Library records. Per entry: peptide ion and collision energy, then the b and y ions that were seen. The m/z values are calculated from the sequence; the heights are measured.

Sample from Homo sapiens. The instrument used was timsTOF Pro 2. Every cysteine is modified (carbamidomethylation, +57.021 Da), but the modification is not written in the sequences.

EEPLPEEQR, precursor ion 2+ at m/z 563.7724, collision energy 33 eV
259.092(77) [b2+] 303.178(179) [y2+] 561.263(175) [y4+]
658.315(1000) [y5+] 771.400(383) [y6+] 868.452(500) [y7+]

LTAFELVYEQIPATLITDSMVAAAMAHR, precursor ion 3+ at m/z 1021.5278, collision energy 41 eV
286.176(1000) [b3+] 675.371(461) [b6+] 774.440(756) [b7+]
999.019(557) [y19++] 1063.540(539) [y20++] 1145.072(609) [y21++]
1194.604(652) [b10+] 1251.148(504) [y23++] 1307.688(539) [b11+]

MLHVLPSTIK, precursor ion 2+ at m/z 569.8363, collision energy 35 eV
260.197(1000) [y2+] 481.259(658) [b4+] 545.329(658) [y5+]
594.343(452) [b5+] 658.413(288) [y6+] 691.396(1000) [b6+]
757.482(945) [y7+] 879.476(863) [b8+] 894.541(863) [y8+]

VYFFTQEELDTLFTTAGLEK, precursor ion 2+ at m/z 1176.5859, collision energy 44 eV
263.139(559) [b2+] 276.155(921) [y2+] 389.239(1000) [y3+]
410.207(118) [b3+] 446.261(559) [y4+] 517.298(735) [y5+]
557.276(686) [b4+] 618.346(382) [y6+] 658.324(579) [b5+]
719.393(206) [y7+] 786.382(745) [b6+] 866.462(716) [y8+]
915.425(235) [b7+] 979.546(294) [y9+] 1044.467(412) [b8+]
1080.594(206) [y10+] 1157.551(88) [b9+] 1195.620(98) [y11+]
1308.705(255) [y12+] 1437.747(255) [y13+] 1486.710(471) [b12+]

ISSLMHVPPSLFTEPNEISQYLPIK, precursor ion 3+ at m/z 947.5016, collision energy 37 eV
357.250(770) [y3+] 470.334(579) [y4+] 633.397(415) [y5+]
651.359(1000) [y11++] 655.352(335) [b12++] 669.339(428) [b6+]
705.876(526) [b13++] 715.880(290) [y12++] 761.456(454) [y6+]
766.404(368) [y13++] 768.407(579) [b7+] 770.397(493) [b14++]
839.938(283) [y14++] 848.488(513) [y7+] 865.460(303) [b8+]
940.467(592) [b17++] 961.572(138) [y8+] 962.513(316) [b9+]
997.009(72) [b18++] 1037.049(316) [y18++] 1040.525(572) [b19++]
1049.545(145) [b10+] 1090.614(250) [y9+] 1162.629(566) [b11+]
1186.086(395) [b21++] 1242.628(184) [b22++] 1301.710(572) [y11+]
1309.697(125) [b12+] 1410.745(322) [b13+] 1430.753(401) [y12+]
1531.800(309) [y13+] 1539.788(585) [b14+] 1678.869(322) [y14+]

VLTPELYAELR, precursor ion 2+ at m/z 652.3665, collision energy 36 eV
213.160(112) [b2+] 288.203(131) [y2+] 314.207(81) [b3+]
411.260(8) [b4+] 417.246(54) [y3+] 488.283(175) [y4+]
540.303(12) [b5+] 651.346(337) [y5+] 653.387(13) [b6+]
764.430(351) [y6+] 816.450(9) [b7+] 887.487(14) [b8+]
893.473(288) [y7+] 990.525(1000) [y8+] 1016.530(10) [b9+]
1091.573(183) [y9+] 1204.657(26) [y10+]

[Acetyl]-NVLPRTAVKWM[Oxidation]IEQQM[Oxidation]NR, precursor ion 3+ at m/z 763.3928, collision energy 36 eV
256.129(968) [b2+] 466.266(538) [b4+] 893.520(581) [b8+]
911.956(1000) [y14++] 960.483(882) [y15++] 1017.025(946) [y16++]

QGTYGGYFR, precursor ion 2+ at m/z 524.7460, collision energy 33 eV
322.187(265) [y2+] 485.251(205) [y3+] 507.220(276) [b5+]
542.272(273) [y4+] 599.294(1000) [y5+] 762.357(681) [y6+]
863.405(245) [y7+] 920.426(122) [y8+]

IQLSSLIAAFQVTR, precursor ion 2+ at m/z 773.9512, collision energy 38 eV
242.150(812) [b2+] 355.234(983) [b3+] 442.266(301) [b4+]
503.294(341) [y4+] 529.298(205) [b5+] 642.382(591) [b6+]
650.362(295) [y5+] 721.399(528) [y6+] 755.466(170) [b7+]
792.436(852) [y7+] 826.503(256) [b8+] 905.520(1000) [y8+]
1018.604(222) [y9+] 1105.636(392) [y10+] 1192.668(347) [y11+]
1271.736(182) [b12+] 1305.753(369) [y12+] 1433.811(318) [y13+]

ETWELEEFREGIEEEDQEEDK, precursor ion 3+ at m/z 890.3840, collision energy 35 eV
382.159(671) [y6++] 391.182(171) [y3+] 417.177(514) [b3+]
546.219(643) [b4+] 575.723(214) [y9++] 632.265(543) [y10++]
648.284(300) [y5+] 659.304(600) [b5+] 675.304(586) [b10++]
725.297(421) [y12++] 760.357(600) [b12++] 763.310(322) [y6+]
788.346(514) [b6+] 803.347(336) [y13++] 876.882(1000) [y14++]
892.353(450) [y7+] 941.403(964) [y15++] 953.921(464) [b15++]
1005.924(486) [y16++] 1062.466(507) [y17++] 1064.457(836) [b8+]
1075.464(550) [b17++] 1126.988(336) [y18++] 1139.985(264) [b18++]
1150.438(450) [y9+] 1220.027(564) [y19++] 1220.558(557) [b9+]

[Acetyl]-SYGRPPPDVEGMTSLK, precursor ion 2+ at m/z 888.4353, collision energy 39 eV
293.113(906) [b2+] 347.229(1000) [y3+] 448.277(729) [y4+]
506.236(624) [b4+] 603.289(670) [b5+] 636.339(612) [y6+]
864.450(729) [y8+] 912.421(741) [b8+] 1011.489(847) [b9+]
1140.532(259) [b10+] 1197.553(235) [b11+] 1270.635(917) [y12+]
1328.594(682) [b12+]

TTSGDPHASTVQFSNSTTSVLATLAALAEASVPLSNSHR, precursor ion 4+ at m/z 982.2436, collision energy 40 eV
462.183(461) [b5+] 591.773(824) [b12++] 600.285(774) [y5+]
810.422(392) [y7+] 868.968(1000) [y17++] 996.522(500) [y9+]
1054.079(863) [y21++] 1067.559(402) [y10+] 1155.127(765) [y23++]
1329.607(500) [b13+]

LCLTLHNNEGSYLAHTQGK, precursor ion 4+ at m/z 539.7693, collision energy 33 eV
204.134(1000) [y2+] 274.122(462) [b2+] 433.241(924) [y4+]
548.266(639) [b9++] 570.299(177) [y5+] 641.337(445) [y6+]
738.397(319) [b6+] 754.421(420) [y7+] 758.367(336) [b13++]
852.440(630) [b7+] 917.484(731) [y8+] 966.483(336) [b8+]
1061.537(546) [y10+]